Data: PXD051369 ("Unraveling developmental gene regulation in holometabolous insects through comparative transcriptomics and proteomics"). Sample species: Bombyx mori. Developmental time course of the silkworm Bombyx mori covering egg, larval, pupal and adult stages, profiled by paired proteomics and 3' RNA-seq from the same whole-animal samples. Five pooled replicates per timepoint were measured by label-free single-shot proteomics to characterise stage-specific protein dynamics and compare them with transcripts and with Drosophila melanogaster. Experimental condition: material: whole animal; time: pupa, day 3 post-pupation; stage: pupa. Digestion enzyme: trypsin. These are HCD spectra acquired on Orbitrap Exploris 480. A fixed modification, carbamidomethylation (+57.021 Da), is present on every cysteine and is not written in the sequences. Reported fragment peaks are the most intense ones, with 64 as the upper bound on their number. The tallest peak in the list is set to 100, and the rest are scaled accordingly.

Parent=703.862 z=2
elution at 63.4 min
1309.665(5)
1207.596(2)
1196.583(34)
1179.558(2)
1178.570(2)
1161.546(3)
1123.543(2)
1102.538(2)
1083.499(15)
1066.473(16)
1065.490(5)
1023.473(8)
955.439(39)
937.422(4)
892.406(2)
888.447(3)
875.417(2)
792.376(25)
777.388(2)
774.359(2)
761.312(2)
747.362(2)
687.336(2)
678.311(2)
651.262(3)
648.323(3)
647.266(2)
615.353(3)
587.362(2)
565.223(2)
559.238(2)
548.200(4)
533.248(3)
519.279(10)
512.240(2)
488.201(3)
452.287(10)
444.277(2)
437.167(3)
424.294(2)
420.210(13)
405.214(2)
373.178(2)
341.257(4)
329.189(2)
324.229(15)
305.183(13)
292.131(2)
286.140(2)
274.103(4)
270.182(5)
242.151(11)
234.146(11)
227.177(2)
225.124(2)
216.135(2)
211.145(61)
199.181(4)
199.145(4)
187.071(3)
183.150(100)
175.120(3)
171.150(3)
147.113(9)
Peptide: PILQYSGEVDASK (99%)
Calculated monoisotopic mass: 1405.7089 Da
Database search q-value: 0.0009
Order not shown by the fragments: S6-G7
Ion assignments: 147.113 [y1] | 183.150 [a2] | 187.071 [internal GE] | 199.181 [internal IL-CO] | 211.145 [b2] | 216.135 [y2-H2O] | 227.177 [internal IL] | 234.146 [y2] | 242.151 [internal LQ] | 274.103 [internal SGE] | 286.140 [internal GEV] | 292.131 [internal QY] | 305.183 [y3] | 324.229 [b3] | 405.214 [internal LQY] | 420.210 [y4] | 424.294 [a4] | 437.167 [internal YSGE] | 452.287 [b4] | 519.279 [y5] | 533.248 [y10-H2O²⁺] | 615.353 [b5] | 648.323 [y6] | 687.336 [y7-H2O] | 774.359 [y8-H2O] | 792.376 [y8] | 888.447 [b8] | 937.422 [y9-H2O] | 955.439 [y9] | 1065.490 [y10-H2O] | 1066.473 [y10-NH3] | 1083.499 [y10] | 1102.538 [b10] | 1178.570 [y11-H2O] | 1179.558 [y11-NH3] | 1196.583 [y11] | 1309.665 [y12]